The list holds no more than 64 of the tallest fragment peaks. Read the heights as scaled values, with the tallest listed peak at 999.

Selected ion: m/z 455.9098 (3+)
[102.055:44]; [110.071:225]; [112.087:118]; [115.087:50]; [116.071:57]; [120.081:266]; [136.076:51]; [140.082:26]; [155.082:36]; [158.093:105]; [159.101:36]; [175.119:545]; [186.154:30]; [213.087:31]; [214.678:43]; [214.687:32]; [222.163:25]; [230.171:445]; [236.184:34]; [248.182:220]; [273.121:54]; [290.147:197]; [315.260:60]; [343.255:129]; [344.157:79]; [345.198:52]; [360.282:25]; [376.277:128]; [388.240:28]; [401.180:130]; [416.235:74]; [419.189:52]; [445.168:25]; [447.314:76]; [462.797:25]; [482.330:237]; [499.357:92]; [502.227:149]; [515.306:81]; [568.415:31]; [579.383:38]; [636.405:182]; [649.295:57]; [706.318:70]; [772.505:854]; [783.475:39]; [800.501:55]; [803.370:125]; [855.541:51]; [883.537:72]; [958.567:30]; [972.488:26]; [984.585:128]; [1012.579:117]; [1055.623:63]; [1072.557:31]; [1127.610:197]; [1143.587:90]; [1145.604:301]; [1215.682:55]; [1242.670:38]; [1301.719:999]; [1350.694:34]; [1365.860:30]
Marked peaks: imm E at 102.055, imm R-NH3 at 112.087, imm F at 120.081, y1-NH3 at 158.093, y1 at 175.119, cleaved tag at 230.171, y2-NH3 at 273.121, y2 at 290.147, a1 at 315.260, b1 at 343.255, y3-H2O at 401.180, y3 at 419.189, b2-NH3 at 482.330, b2 at 499.357, y4-CH4SO at 502.227, a3 at 568.415, b3-NH3 at 579.383, b4-NH3 at 636.405, y5-CH4SO at 649.295, y6-CH4SO at 706.318, a5 at 772.505, b5-NH3 at 783.475, b5 at 800.501, y7-CH4SO at 803.370, b6-CH4SO at 883.537, b7-CH4SO at 1012.579, b8-CH4SO at 1127.610
Candidates:
#1 [TMT6plex]-LRPGFM[Oxidation]EDR (near certain, 99%)
PTMs: a TMT 6/10/11-plex tag on the N-terminus and oxidation on M6; Mass error: +0.2 ppm; Explained intensity: 57%; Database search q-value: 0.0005; From protein: DBIRD complex subunit ZNF326 (ZNF326, Q5BKZ1); Order not fixed by the main ion series: P3-F5

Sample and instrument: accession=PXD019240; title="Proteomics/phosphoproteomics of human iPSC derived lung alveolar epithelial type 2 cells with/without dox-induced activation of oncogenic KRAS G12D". The sample material stems from Homo sapiens. Sample conditions: strain: iPSC line with NKX2-1 GFP and SFTPC tdTomato reporters; material: iPSC-derived alveolar epithelial type 2 cells; genotype: doxycycline-inducible KRAS G12D in AAVS1; extract: whole proteome; tmt mix: doxycycline vs vehicle. Digestion of the proteins employed trypsin. The mass spectrometer used for acquisition was Q Exactive HF-X. Charge deconvolution was applied to those fragments whose charge was readable.